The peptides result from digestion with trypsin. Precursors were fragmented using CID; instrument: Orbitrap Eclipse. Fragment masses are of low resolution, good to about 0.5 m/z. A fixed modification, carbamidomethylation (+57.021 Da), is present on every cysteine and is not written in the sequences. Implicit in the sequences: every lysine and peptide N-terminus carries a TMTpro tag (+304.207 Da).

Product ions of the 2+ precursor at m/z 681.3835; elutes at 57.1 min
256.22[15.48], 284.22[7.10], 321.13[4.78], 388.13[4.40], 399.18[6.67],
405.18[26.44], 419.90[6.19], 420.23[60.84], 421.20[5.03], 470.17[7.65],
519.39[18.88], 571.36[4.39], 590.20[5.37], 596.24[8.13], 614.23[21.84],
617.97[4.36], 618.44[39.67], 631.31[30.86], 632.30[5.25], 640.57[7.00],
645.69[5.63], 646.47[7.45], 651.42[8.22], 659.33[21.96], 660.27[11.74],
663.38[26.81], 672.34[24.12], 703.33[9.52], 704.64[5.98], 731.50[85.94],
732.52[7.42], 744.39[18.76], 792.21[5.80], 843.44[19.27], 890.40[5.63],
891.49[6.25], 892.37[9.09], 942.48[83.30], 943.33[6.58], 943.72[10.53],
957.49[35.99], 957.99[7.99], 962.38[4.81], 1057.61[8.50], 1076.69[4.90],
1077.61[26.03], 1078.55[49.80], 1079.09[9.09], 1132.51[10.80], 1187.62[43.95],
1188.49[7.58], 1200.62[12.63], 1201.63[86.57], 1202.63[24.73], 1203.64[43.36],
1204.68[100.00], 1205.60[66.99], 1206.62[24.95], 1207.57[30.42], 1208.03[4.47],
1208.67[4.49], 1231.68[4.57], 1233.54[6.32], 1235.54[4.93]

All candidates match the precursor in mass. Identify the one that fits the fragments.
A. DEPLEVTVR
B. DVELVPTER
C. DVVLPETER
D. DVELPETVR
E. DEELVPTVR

Answer C: DVVLPETER.

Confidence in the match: 0.99
Interpreted peaks: 731.50 b4+, 942.48 y8+, 420.23 b1+, 1187.62 b8+, 618.44 b3+, 957.49 b6+, 631.31 y5+, 405.18 y3+, 672.34 prec-H2O++, 614.23 y5-NH3+, 843.44 y7+, 519.39 b2+, 744.39 y6+, 1188.49 b8+ isotope, 732.52 b4+ isotope, 943.33 y8+ isotope, 632.30 y5+ isotope, 421.20 b1+ isotope, 388.13 y3-NH3+